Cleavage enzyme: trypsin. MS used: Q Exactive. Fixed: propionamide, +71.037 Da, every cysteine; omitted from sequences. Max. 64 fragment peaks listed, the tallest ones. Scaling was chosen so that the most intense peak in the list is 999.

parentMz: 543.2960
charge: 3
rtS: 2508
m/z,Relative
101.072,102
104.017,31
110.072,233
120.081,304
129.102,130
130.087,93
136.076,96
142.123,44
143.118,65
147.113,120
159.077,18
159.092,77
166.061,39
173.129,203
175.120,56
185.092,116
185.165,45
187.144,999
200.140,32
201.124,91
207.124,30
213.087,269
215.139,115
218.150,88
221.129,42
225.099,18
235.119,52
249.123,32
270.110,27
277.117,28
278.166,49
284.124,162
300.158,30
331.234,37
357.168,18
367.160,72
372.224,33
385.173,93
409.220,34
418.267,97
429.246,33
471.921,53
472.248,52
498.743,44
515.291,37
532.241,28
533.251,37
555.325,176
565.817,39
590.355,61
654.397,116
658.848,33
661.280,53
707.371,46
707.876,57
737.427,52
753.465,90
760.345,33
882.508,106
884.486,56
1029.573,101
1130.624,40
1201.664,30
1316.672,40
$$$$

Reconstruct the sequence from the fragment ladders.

At charge 3+, a precursor m/z of 543.2960 gives a neutral mass of 1626.866 Da.

y ladder as read from the C-terminus, with water plus a proton (19.018) as the base:
y1 147.113: +128.095 = K
y2 218.150: +71.037 = A
y3 331.234: +113.084 = L/I
y4 418.267: +87.033 = S
y5 555.325: +137.058 = H
y6 654.397: +99.072 = V
y7 753.465: +99.068 = V
y8 882.508: +129.043 = E
y9 1029.573: +147.065 = F
y10 1130.624: +101.051 = T
y11 1201.664: +71.040 = A
What remains between the final y ion and the whole peptide (MH+)? 426.21 = a stretch of undetermined residues

So far the sequence reads (426.21 Da)ATFEVVHSLAK, with masses in place of the unread parts. Leu and Ile weigh the same, so both are written L.

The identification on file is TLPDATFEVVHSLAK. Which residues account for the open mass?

Gap 426.21 -> TLPD (426.211)
The peptide's calculated mass is 1626.862 Da.

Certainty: near certain, 99%
Fragment annotation:
imm H	110.072
imm F	120.081
y1-H2O	129.102
y1-NH3	130.087
y1	147.113
internal-PD-CO	185.092
a2	187.144
y2-H2O	200.140
y2-NH3	201.124
internal-PD	213.087
b2	215.139
y2	218.150
internal-TF-CO	221.129
internal-HS	225.099
internal-TF	249.123
internal-FE	277.117
y5^2	278.166
internal-PDA	284.124
y3	331.234
internal-PDAT	385.173
internal-HSLA	409.220
y4	418.267
y13^3	471.921
y9^2	515.291
internal-PDATF	532.241
y5	555.325
y10^2	565.817
y6	654.397
y12^2	658.848
internal-PDATFE	661.280
y13^2	707.371
y13^2 iso1	707.876
y7	753.465
y8	882.508
y9	1029.573
y10	1130.624
y11	1201.664